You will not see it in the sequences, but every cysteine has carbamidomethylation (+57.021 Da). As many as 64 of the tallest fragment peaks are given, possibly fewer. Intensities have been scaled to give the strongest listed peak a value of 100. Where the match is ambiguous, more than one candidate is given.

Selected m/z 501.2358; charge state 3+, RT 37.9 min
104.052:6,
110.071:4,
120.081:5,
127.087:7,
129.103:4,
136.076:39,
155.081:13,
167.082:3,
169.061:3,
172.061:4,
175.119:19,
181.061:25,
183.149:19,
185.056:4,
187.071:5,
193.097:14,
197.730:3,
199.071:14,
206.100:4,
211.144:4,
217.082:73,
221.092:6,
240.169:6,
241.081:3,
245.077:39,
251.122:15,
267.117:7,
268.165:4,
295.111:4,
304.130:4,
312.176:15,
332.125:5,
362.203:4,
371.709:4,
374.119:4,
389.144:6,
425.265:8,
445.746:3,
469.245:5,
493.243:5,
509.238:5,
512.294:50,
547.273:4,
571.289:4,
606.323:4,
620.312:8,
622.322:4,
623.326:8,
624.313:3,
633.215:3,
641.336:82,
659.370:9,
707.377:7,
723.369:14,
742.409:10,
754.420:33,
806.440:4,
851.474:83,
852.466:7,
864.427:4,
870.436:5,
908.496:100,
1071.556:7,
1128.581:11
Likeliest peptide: DEEGYGPIESLHR
How sure: 0.99
Molecular formula: C64H96N18O24
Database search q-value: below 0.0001
Measured neutral mass: 1500.686 Da
Order not shown by the fragments: D1-E2
Identified fragments: 110.071 [imm H]; 127.087 [int(GP-28)]; 136.076 [imm Y]; 155.081 [int(GP)]; 169.061 [int(EG-18)]; 175.119 [y1]; 183.149 [int(PI-28)]; 187.071 [int(EG)]; 193.097 [int(GY-28)]; 211.144 [int(PI)]; 217.082 [a2]; 221.092 [int(GY)]; 245.077 [b2]; 268.165 [int(GPI)]; 312.176 [y2]; 374.119 [b3]; 425.265 [y3]; 445.746 [y8-18^2+]; 512.294 [y4]; 620.312 [y11-18^2+]; 623.326 [y5-18]; 624.313 [y5-17]; 633.215 [b6-18]; 641.336 [y5]; 754.420 [y6]; 851.474 [y7]; 908.496 [y8]; 1071.556 [y9]; 1128.581 [y10]
Likely also present: MFTIM[+15.9949]GSAK [z=2] - 362.203 [y4]; 509.238 [y5]; 622.322 [y6]; 723.369 [y7]; 870.436 [y8]

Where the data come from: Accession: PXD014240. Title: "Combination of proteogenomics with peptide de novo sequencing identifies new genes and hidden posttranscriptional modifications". The sample derives from Sordaria macrospora. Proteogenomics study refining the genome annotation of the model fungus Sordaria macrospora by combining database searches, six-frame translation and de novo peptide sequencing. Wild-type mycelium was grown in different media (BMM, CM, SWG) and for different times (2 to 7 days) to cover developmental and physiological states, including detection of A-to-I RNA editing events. The sample: strain: R19027 (wild type); genotype: wild type; genome: PRJNA391581; material: mycelium; time: 7 days; medium: BMM liquid medium; method: trypsin digestion, pH 8. Cleavage enzyme: trypsin.